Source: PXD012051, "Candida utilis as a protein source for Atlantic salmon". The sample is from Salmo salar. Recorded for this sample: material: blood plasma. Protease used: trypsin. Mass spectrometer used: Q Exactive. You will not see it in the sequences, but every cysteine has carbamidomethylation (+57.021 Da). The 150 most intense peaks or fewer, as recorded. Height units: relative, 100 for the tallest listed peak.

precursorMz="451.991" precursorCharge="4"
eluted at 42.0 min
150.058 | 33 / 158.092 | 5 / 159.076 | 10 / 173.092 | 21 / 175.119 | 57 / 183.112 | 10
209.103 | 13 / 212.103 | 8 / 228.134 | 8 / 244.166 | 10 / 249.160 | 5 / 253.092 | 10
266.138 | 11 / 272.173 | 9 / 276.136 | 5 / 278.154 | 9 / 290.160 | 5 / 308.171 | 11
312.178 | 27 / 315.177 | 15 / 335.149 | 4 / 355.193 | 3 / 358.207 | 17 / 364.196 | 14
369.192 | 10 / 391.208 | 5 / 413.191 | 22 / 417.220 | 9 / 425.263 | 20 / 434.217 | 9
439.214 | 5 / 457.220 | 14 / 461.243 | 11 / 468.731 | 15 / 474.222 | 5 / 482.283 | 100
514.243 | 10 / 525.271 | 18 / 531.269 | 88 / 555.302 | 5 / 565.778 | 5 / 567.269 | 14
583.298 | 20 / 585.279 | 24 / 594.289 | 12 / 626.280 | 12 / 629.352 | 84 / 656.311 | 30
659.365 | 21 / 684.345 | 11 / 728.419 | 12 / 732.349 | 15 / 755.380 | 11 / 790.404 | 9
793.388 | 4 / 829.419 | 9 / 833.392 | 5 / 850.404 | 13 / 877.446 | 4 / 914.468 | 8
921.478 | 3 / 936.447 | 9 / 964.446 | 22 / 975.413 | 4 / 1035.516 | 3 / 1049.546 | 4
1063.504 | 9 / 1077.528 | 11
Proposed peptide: INKDRTEGYVFGLHR
Certainty: high
Alternative assignments: nothing close
Modifications: none | Explained intensity: 34% | Backbone bonds with an ion: 8 of 14 | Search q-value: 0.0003 | Neutral mass: 1803.935 Da
Ion assignments:
158.092: y1-17
175.119: y1
228.134: b2
308.171: internal-GLH
312.178: y2
315.177: y5^2
425.263: y3
482.283: y4
629.352: y5
728.419: y6
914.468: b8
1077.528: b9